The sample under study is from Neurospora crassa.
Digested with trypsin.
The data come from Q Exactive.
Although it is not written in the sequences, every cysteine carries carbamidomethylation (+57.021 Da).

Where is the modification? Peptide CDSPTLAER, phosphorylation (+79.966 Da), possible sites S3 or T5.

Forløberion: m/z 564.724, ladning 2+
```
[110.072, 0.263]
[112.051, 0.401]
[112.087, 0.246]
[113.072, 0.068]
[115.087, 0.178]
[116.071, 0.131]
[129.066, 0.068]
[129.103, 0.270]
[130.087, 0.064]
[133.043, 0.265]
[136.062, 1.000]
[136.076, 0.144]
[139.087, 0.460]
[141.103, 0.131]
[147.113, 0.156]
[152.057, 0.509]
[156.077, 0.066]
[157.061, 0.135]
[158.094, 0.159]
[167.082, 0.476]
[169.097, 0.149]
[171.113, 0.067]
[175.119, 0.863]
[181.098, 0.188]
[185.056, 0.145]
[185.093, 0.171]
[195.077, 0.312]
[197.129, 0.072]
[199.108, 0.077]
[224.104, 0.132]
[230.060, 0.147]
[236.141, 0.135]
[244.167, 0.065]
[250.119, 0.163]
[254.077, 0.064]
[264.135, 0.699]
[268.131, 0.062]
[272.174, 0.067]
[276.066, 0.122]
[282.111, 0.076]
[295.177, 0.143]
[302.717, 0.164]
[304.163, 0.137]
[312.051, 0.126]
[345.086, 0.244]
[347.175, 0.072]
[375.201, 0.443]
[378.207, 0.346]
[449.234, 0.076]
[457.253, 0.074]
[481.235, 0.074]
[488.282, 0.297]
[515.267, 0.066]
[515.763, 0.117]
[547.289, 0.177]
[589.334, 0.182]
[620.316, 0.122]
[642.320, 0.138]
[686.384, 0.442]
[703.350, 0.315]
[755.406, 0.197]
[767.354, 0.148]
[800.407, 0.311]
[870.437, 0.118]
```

What is seen for y5 at 589.334 and y6 at 686.384 fits S3 and does not fit T5. The modification lies on S3, hence CDS(ph)PTLAER.

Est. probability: 0.99
Peak identities:
112.087,R-NH3 immonium
133.043,a1
158.094,y1-NH3
175.119,y1
276.066,b2
304.163,y2
345.086,b3-H3PO4
375.201,y3
378.207,y7-H3PO4(2+)
488.282,y4
589.334,y5
686.384,y6
755.406,y7-H3PO4
870.437,y8-H3PO4